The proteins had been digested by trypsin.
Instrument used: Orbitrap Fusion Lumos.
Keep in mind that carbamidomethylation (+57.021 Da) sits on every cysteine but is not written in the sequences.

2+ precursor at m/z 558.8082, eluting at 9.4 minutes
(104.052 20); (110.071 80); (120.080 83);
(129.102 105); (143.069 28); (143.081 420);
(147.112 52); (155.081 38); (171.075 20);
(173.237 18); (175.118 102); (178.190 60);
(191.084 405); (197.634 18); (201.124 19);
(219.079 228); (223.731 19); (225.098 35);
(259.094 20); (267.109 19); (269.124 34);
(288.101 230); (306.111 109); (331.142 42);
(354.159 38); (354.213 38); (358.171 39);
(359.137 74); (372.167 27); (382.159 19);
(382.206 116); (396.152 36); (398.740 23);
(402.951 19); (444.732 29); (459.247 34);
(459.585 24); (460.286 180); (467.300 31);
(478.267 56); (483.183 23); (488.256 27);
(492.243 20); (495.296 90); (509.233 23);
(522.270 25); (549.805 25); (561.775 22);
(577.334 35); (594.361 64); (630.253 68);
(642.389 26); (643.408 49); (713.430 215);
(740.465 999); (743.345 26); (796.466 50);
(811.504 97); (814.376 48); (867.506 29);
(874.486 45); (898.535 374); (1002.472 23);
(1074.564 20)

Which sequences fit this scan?
#1 SMSAPGNLLVK | 0.99

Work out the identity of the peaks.
104.052 = Imm-M; 129.102 = y1-H2O; 147.112 = y1; 155.081 = internal PG; 191.084 = a2; 219.079 = b2; 269.124 = internal PGN; 288.101 = b3-H2O; 306.111 = b3; 359.137 = b4-H2O; 382.206 = internal PGNL; 549.805 = prec-H2O^2+; 594.361 = internal PGNLLV; 643.408 = y6; 740.465 = y7; 811.504 = y8; 898.535 = y9